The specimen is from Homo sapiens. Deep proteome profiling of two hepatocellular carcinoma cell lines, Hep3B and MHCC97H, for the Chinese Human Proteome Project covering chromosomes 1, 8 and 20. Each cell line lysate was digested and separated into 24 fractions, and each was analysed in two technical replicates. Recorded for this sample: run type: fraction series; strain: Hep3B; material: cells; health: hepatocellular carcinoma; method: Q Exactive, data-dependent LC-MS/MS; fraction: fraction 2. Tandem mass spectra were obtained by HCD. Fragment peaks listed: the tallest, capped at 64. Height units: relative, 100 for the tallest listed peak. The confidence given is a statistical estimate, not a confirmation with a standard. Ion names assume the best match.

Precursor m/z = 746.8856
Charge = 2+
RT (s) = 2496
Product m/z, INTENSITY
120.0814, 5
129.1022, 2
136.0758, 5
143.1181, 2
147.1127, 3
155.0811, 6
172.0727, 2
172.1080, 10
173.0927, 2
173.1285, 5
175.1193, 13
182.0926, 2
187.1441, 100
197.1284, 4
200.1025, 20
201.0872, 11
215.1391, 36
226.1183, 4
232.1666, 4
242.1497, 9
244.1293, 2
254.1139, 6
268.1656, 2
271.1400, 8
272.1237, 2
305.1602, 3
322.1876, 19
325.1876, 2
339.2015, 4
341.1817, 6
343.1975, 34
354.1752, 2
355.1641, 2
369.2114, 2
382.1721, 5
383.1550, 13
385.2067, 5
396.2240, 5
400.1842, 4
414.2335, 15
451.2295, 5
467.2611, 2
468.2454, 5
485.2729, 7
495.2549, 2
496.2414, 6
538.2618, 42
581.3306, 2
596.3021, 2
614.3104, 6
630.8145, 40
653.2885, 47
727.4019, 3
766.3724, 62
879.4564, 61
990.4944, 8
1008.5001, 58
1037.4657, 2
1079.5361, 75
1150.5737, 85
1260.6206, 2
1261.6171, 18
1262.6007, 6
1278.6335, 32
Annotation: 175.1193 [y1], 322.1876 [y2], 451.2295 [y3], 538.2618 [y4], 653.2885 [y5], 766.3724 [y6], 879.4564 [y7], 1008.5001 [y8], 1079.5361 [y9], 1150.5737 [y10], 1278.6335 [y11], 215.1391 [b2], 343.1975 [b3], 414.2335 [b4], 485.2729 [b5], 614.3104 [b6], 727.4019 [b7], 305.1602 [y2-NH3], 990.4944 [y8-H2O], 496.2414 [y8-NH3^2+], 1260.6206 [y11-H2O], 1261.6171 [y11-NH3], 630.8145 [y11-H2O^2+], 197.1284 [b2-H2O], 325.1876 [b3-H2O], 396.2240 [b4-H2O], 467.2611 [b5-H2O], 468.2454 [b5-NH3], 596.3021 [b6-H2O], 187.1441 [a2], 172.1080 [internal QA-CO], 173.0927 [internal AE-CO], 200.1025 [internal QA], 201.0872 [internal AE], 242.1497 [internal LQ], 254.1139 [internal AAE-H2O], 271.1400 [internal QAA], 272.1237 [internal AAE], 385.2067 [internal AAEL], 400.1842 [internal QAAE], 120.0814 [immonium F]
Candidate peptides:
1. TLQAAELIDSEFR: very strong
Mods: none; Precursor error: -0.2 ppm; Bond coverage: 11 of 12; Protein match: TATA-binding protein-associated factor 172 (BTAF1, O14981); Protein's organism: Homo sapiens; Measured neutral mass: 1491.757 Da; Residues whose order the peaks leave open: T1-L2